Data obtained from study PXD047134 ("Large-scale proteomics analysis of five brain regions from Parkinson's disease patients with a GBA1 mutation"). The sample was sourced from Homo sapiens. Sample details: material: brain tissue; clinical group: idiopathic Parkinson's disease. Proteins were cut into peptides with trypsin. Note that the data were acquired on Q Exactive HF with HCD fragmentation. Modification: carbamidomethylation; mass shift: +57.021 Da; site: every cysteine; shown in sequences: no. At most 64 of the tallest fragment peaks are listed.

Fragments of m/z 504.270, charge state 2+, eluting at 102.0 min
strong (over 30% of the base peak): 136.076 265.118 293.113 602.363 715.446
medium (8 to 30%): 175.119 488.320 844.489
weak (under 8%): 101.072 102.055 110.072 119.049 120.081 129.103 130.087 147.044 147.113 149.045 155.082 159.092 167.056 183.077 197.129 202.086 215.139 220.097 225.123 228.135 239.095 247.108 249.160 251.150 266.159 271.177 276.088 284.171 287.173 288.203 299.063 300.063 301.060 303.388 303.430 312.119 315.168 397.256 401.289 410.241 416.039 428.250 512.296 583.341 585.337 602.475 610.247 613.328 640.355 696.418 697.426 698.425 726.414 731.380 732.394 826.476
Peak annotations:
101.072	imm(Q)
102.055	imm(E)
110.072	imm(H)
129.103	y1-H2O
130.087	y1-NH3
147.113	y1
155.082	a2
159.092	imm(W)
183.077	b2
266.159	y2-H2O
284.171	y2
312.119	b3
397.256	y3
583.341	y4
696.418	y5
Leading candidate: (-17.03)-QAEIWLHK (confidence 90%)
Mods: cyclisation to pyroglutamate on the N-terminus
Molecular formula: C48H70N12O12
Monoisotopic mass: 1006.5236 Da
Intensity explained: 7%
Cleavages seen: 6 of 7
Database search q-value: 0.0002
Neutral mass: 1006.525 Da
Order taken from the database: Q1-A2
Probably co-isolated: YEINSLIR (2+, m/z 504.28): y1 175.119, y2 288.203, b2 293.113, y3 401.289, y4 488.320, y5 602.363, y6 715.446, y7 844.489